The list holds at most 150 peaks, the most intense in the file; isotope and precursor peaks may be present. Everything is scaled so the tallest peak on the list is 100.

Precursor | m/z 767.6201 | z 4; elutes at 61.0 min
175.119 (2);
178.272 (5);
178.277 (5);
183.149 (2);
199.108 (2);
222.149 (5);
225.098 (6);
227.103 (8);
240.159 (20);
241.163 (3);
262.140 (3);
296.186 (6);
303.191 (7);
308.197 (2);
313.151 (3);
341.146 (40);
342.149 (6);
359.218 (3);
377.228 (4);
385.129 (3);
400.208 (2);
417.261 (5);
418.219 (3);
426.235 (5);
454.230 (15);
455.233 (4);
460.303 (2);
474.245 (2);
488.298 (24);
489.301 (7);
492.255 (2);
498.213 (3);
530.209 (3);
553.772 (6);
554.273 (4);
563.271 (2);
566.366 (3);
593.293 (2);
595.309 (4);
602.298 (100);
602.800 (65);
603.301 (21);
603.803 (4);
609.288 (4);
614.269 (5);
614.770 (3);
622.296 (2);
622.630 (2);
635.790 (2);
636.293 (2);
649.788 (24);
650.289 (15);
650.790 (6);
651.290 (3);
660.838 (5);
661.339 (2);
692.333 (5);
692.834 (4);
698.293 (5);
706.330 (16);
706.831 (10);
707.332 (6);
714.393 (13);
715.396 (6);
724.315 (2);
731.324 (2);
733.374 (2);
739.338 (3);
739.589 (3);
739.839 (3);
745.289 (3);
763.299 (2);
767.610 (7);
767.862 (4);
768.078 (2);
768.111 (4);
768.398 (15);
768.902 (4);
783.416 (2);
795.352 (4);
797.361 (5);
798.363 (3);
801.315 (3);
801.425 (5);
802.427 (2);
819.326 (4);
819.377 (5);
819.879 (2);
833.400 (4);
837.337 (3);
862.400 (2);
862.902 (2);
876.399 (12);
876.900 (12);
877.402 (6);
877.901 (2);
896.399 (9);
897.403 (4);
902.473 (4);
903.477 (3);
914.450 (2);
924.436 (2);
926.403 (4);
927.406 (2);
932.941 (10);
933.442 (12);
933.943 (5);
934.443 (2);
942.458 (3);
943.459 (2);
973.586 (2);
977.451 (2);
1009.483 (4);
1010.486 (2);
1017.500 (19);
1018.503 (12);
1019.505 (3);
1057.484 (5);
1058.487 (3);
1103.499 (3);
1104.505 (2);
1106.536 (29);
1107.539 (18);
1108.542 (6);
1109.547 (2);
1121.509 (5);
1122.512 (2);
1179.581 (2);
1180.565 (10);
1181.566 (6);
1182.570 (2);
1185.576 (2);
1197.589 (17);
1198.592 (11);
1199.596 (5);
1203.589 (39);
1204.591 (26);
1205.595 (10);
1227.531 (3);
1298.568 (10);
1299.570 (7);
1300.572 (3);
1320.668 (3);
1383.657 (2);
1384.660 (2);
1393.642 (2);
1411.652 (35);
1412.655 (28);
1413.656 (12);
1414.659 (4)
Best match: SHC[Carbamidomethyl]IAEVEK[Carboxymethyl]DAIPENLPPLTADFAEDK
Reliability: likely
Ion assignments:
- 199.108: int PE-CO
- 225.098: b2
- 227.103: int PE
- 262.140: y2
- 308.197: int LPP
- 341.146: int PEN
- 342.149: int PEN M+1
- 385.129: b3
- 454.230: int IPEN
- 455.233: int IPEN M+1
- 498.213: b4
- 553.772: y10++
- 554.273: y10++ M+1
- 593.293: y11-H2O++
- 595.309: int PPLTAD
- 602.298: y11++
- 602.800: y11++ M+1
- 603.301: y11++ M+2
- 603.803: y11++ M+3
- 609.288: y5
- 614.269: b10++
- 614.770: b10++ M+1
- 622.296: b16+++
- 622.630: b16+++ M+1
- 649.788: b11++
- 650.289: b11++ M+1
- 650.790: b11++ M+2
- 651.290: b11++ M+3
- 698.293: b6
- 706.330: b12++
- 706.831: b12++ M+1
- 707.332: b12++ M+2
- 724.315: y6
- 795.352: y7
- 797.361: b7
- 798.363: b7 M+1
- 819.377: b14++
- 819.879: b14++ M+1
- 876.399: b15++
- 876.900: b15++ M+1
- 877.402: b15++ M+2
- 877.901: b15++ M+3
- 896.399: y8
- 897.403: y8 M+1
- 926.403: b8
- 927.406: b8 M+1
- 932.941: b16++
- 933.442: b16++ M+1
- 933.943: b16++ M+2
- 934.443: b16++ M+3
- 1009.483: y9
- 1010.486: y9 M+1
- 1106.536: y10
- 1107.539: y10 M+1
- 1108.542: y10 M+2
- 1109.547: y10 M+3
- 1203.589: y11
- 1204.591: y11 M+1
- 1205.595: y11 M+2
- 1227.531: b10
- 1298.568: b11
- 1299.570: b11 M+1
- 1300.572: b11 M+2
- 1383.657: a12
- 1384.660: a12 M+1
- 1393.642: b12-H2O
- 1411.652: b12
- 1412.655: b12 M+1
- 1413.656: b12 M+2
- 1414.659: b12 M+3

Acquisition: This one is from Saccharomyces cerevisiae. Recorded for this sample: run type: fraction series; material: purified MCM2-7 double hexamer-Sld3/Sld7 protein complex; treatment: BS3 crosslinking; dose: 5 mM BS3; extract: tryptic peptides, size exclusion enriched crosslinked peptides; fraction: SEC fraction 7. Proteins were proteolysed with trypsin. The mass spectrometer used for acquisition was Orbitrap Fusion Lumos.